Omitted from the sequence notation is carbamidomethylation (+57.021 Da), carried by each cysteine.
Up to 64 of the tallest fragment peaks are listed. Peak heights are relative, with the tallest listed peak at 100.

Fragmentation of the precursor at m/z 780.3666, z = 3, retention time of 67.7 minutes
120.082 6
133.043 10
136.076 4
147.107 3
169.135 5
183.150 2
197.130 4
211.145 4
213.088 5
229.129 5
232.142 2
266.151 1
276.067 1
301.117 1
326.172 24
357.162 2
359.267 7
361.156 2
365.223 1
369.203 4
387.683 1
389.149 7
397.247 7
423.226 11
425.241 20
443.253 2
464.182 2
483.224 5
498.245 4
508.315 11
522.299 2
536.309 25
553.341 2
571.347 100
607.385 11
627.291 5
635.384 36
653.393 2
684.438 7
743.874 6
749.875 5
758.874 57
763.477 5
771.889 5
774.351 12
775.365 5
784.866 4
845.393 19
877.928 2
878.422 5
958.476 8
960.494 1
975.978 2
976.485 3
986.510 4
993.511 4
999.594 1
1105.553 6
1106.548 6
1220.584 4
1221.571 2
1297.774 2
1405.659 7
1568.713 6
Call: LDCPVSVYGQDFLAFEEHGR, very strong
Formula: C104H151N27O33S; Calculated monoisotopic mass: 2338.0688 Da; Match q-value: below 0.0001; Protein: tetrahydrofolate synthase (folC, Q57AF4); Location: 217-236; Observed mass: 2338.078 Da; Order not fixed by the main ion series: L1-C3, P4-V5, S6-V7, G9-Q10, G19-R20
Explained peaks: {"232.142": "y2", "369.203": "y3", "498.245": "y4", "627.291": "y5", "774.351": "y6", "387.683": "y6++", "845.393": "y7", "958.476": "y8", "1105.553": "y9", "1220.584": "y10", "1405.659": "y12", "1568.713": "y13", "784.866": "y13++", "877.928": "y15++", "975.978": "y17++", "389.149": "b3", "361.156": "a3", "120.082": "F immonium", "133.043": "C(cam) immonium", "136.076": "Y immonium", "976.485": "y17++ isotope", "1106.548": "y9 isotope"}

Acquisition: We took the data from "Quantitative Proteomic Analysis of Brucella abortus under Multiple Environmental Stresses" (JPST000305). The origin of the sample is Brucella abortus. Sample details: strain: 104-M; material: cells. The peptides result from digestion with trypsin. Instrument of acquisition: Q Exactive.